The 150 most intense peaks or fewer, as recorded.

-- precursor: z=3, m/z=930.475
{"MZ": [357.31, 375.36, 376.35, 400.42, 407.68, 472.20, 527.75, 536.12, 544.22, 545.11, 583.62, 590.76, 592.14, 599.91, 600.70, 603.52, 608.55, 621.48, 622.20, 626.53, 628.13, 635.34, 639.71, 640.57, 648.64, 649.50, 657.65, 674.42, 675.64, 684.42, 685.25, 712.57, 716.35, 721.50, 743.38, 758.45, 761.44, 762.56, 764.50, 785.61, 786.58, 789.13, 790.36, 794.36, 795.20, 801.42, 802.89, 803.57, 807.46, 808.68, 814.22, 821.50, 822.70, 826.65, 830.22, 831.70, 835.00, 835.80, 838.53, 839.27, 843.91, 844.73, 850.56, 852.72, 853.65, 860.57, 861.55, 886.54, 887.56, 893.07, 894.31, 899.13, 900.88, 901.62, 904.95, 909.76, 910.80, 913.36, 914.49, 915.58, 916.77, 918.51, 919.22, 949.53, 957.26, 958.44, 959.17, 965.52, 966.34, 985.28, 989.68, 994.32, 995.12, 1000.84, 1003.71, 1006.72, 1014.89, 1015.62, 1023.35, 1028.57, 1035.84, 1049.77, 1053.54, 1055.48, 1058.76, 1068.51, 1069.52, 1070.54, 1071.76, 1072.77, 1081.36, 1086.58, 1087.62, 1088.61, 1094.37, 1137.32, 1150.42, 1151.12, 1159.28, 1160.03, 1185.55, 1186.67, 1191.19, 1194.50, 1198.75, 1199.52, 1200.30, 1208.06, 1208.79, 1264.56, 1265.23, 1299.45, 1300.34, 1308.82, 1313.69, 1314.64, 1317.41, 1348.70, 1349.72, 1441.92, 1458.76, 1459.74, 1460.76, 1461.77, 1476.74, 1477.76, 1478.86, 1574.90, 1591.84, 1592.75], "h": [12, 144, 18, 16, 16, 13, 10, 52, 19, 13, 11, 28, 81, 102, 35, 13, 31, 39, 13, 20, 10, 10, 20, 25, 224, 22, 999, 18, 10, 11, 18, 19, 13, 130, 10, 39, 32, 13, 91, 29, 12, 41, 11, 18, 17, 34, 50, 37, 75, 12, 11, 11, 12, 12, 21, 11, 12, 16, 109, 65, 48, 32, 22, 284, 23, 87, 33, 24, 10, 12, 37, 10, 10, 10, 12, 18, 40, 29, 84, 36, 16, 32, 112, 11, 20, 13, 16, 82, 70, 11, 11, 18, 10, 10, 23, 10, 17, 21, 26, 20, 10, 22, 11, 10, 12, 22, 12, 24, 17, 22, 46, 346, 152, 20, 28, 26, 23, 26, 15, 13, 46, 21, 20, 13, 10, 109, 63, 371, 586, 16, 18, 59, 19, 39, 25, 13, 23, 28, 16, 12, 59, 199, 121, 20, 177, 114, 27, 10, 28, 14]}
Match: LQEEERERKDQYVPEVSALDLSR
Confidence: very high
Modifications: none; Molecular formula: C118H193N35O43; Calculated monoisotopic mass: 2788.3992 Da; Cleavages seen: 14 of 22; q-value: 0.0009; Observed mass: 2788.403 Da; Stretches of unproven order: L1-E4, P14-E15, S17-A18, L19-D20, L21-R23
Peak assignments:
657.65,b10^2
1208.06,b20^2
1086.58,y10
852.72,b13^2
1459.74,y13-17
1476.74,y13
1087.62,y10 13C
375.36,y3
721.50,b11^2 or y18^3
1460.76,y13-17 13C
1477.76,y13 13C
1199.52,b20-18^2 or b20-17^2
599.91,b9^2
764.50,y19^3
860.57,y8
914.49,b7
965.52,b15^2
1081.36,y18^2
1185.55,y11
915.58,b7 13C
861.55,y8 13C
761.44,y7
785.61,b6
1348.70,y12
1591.84,y14
1094.37,b18^2
1313.69,b10
1070.54,b8
1186.67,y11 13C
376.35,y3 13C
1349.72,y12 13C
1592.75,y14 13C
1314.64,b10 13C
762.56,y7 13C
786.58,b6 13C

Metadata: This one is from Saccharomyces cerevisiae. Sample details: material: whole cells; medium: SD medium pH 4.0 with arginine and lysine; time: 1 h; extract: SDS-PAGE gel slice, trypsin digest; silac mix: light untreated control and heavy 1 mM NaNO2. The proteins were cleaved with trypsin. The measurements used LTQ Orbitrap as the mass spectrometer and CID for fragmentation. Fragment masses are of low resolution, good to about 0.5 m/z.